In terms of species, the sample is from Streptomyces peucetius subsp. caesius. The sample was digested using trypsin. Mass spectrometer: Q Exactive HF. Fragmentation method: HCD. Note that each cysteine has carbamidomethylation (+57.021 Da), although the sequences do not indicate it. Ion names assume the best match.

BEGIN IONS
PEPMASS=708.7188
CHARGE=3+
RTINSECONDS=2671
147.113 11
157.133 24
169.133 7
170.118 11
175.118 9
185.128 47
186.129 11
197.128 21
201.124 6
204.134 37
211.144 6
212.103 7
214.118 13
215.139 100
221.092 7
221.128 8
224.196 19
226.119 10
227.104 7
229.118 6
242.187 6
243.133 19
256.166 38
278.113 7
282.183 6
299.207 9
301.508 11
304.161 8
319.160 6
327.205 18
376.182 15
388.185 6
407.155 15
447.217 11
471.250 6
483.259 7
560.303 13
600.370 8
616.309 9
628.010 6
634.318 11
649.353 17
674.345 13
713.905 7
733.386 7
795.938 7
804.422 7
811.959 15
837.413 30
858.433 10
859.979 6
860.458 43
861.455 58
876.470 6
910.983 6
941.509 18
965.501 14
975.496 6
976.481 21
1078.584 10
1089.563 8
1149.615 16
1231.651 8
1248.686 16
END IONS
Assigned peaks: {"215.14": "a2", "204.13": "y2", "837.41": "y8", "243.13": "b2", "941.51": "y18^2", "1248.69": "y12", "1149.62": "y11", "407.16": "int YGAD", "376.18": "y4", "965.50": "y9", "674.35": "y7", "560.30": "y6", "147.11": "y1", "447.22": "y5", "1078.58": "y10", "858.43": "b8-H2O", "1231.65": "y12-NH3", "483.26": "y9^2", "795.94": "y15^2", "628.01": "y18^3", "388.19": "b3-H2O", "975.50": "b9", "319.16": "y3", "859.98": "y17^2"}
Matches:
#1 EIYGADKVVALKYNLAGN[+0.9840]GK	0.99
Modified residues: deamidation on N18
Theoretical neutral mass: 2123.1263 Da
Error: +3.9 ppm
Intensity explained: 42%
Residues the ladder does not order: E1-I2, G4-A5, D6-V8